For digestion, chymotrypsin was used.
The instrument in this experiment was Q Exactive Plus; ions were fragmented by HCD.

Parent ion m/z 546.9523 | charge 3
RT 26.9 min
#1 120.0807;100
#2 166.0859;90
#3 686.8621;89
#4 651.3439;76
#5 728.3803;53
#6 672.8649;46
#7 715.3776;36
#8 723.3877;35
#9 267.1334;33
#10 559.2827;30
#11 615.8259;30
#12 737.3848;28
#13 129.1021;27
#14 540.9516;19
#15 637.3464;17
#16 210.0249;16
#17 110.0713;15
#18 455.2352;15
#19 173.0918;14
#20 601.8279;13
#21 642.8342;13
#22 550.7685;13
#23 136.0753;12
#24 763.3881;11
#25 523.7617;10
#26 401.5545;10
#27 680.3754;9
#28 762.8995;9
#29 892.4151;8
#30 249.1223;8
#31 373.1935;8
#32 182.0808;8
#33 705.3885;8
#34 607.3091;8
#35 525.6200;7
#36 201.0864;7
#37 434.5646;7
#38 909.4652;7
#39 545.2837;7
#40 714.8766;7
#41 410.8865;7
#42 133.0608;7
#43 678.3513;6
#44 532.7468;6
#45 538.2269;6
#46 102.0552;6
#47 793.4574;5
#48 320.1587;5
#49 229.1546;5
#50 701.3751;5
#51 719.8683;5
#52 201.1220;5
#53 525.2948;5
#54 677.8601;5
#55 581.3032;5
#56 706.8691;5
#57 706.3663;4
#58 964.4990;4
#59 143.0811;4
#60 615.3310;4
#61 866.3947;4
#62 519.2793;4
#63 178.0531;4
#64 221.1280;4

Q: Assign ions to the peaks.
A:
- 166.0859: y1
- 267.1334: y2
- 719.8683: y13++
- 763.3881: y14++
- 201.1220: b2
- 909.4652: b8
- 455.2352: b8++
- 523.7617: b9++
- 559.2827: b10++
- 615.8259: b11++
- 651.3439: b12++
- 686.8621: b13++
- 737.3848: b14++
- 249.1223: y2-H2O
- 320.1587: y3-H2O
- 550.7685: b10-NH3++
- 607.3091: b11-NH3++
- 642.8342: b12-NH3++
- 677.8601: b13-H2O++
- 678.3513: b13-NH3++
- 728.3803: b14-H2O++
- 540.9516: precursor-H2O+++
- 143.0811: internal-AA
- 173.0918: internal-AT
- 110.0713: immonium H
- 120.0807: immonium F

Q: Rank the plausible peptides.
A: LSHGRSRDHAIAATF
Match confidence: 0.99
Competing matches: none in contention

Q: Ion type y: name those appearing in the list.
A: y1, y2, y13 and y14.

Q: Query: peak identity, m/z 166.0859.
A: m/z 166.0859 is assigned as y1, that is, the last residue (F), charge 1+.

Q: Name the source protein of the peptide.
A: Myeloid-associated differentiation marker (MYADM, Q96S97), residues 128 to 142.